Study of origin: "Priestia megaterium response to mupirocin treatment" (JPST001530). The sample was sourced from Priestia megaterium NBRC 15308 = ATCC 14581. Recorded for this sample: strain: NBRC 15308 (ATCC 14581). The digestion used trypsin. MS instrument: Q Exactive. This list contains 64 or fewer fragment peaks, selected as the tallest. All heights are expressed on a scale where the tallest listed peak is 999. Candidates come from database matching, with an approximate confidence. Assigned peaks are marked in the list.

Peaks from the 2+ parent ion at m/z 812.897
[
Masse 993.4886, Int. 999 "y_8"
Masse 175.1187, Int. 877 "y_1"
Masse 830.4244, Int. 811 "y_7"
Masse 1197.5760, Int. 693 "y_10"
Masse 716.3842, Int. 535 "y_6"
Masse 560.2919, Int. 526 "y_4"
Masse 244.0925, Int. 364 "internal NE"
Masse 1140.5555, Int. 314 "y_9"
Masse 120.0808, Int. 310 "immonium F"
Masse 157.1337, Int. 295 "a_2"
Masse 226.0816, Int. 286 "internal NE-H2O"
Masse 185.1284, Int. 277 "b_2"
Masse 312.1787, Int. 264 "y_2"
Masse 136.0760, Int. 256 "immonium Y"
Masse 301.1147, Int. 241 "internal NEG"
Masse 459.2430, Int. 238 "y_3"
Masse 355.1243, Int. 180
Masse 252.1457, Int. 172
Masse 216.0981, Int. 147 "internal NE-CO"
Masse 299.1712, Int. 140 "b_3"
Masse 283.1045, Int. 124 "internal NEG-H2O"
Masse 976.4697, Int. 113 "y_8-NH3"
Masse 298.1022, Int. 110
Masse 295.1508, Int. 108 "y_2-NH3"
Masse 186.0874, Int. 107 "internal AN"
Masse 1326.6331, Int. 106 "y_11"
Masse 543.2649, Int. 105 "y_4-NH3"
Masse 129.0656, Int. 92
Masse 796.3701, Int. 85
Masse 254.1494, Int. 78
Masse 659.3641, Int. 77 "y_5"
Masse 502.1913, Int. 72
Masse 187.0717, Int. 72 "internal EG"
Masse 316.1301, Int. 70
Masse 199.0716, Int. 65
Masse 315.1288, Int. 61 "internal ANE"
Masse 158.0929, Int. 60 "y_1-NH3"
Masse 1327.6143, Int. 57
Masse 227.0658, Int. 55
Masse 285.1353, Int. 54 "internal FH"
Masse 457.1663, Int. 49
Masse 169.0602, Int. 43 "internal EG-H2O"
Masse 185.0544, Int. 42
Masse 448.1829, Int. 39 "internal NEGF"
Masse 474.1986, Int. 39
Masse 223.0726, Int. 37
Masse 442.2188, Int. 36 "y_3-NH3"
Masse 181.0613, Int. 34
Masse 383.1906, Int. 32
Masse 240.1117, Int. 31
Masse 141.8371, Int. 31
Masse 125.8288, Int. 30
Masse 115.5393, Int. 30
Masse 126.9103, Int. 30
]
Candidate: LANEGFYNGVTFHR - 99%
PTMs: none
Formula: C74H105N21O21
Monoisotopic mass: 1623.7794 Da
Bonds covered: 12 of 13
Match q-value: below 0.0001
From protein: Peptidyl-prolyl cis-trans isomerase (ppiB, A0A0B6AVH1)
Organism: Priestia megaterium
Observed mass: 1623.779 Da
Stretches of unproven order: L1-A2